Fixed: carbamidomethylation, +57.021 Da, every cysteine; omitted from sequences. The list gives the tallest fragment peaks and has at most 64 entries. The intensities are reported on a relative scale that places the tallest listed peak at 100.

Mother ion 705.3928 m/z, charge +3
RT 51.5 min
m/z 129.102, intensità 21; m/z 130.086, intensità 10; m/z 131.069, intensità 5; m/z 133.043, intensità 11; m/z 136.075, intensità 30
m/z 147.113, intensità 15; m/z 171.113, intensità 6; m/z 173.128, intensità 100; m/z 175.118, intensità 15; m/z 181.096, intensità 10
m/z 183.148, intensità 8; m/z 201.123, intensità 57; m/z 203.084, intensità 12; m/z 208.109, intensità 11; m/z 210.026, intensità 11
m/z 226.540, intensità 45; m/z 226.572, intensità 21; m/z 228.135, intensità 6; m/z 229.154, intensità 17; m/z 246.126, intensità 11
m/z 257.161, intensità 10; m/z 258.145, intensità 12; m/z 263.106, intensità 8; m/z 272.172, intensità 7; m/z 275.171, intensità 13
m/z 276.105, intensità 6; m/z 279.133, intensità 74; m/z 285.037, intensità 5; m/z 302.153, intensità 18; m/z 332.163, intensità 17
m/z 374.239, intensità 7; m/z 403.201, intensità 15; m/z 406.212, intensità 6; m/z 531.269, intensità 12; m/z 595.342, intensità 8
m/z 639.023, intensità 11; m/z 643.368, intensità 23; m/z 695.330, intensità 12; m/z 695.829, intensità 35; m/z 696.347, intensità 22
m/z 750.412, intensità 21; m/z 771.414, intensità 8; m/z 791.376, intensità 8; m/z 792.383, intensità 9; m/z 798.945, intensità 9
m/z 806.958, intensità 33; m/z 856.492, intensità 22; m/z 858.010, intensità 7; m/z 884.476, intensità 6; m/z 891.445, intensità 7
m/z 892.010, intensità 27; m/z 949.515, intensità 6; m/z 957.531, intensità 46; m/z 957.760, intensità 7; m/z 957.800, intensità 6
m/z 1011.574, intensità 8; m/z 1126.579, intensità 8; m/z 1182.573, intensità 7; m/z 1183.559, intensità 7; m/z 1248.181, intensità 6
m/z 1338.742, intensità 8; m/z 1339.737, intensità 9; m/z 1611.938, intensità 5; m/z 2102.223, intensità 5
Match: TVMAVLVDKREQAAVEVQK
Reliability: very high, 99%
Alternative assignments: none
Calculated mass: 2113.1565 Da | Precursor error: +0.0 ppm | Explained intensity: 48% | Bonds covered: 10 of 18 | From protein: Iron-only hydrogenase system regulator (CBS1_09575, A0ABX5QU34) | Position in protein: 9-27 | Measured neutral mass: 2113.157 Da
Peak identities: 147.113 y1 | 275.171 y2 | 374.239 y3 | 643.368 y11^2 | 750.412 y13^2 | 806.958 y14^2 | 856.492 y15^2 | 892.010 y16^2 | 201.123 b2 | 332.163 b3 | 403.201 b4 | 957.531 b9 | 129.102 y1-H2O | 130.086 y1-NH3 | 257.161 y2-H2O | 258.145 y2-NH3 | 173.128 a2 | 171.113 AV internal | 203.084 MA internal | 228.135 VQ internal | 302.153 VMA internal

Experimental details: Sample from Fervidobacterium changbaicum. Conditions of this sample: strain: CBS-1; genome: CP026721. Digestion of the proteins employed trypsin. Acquisition instrument: Orbitrap Exploris 480.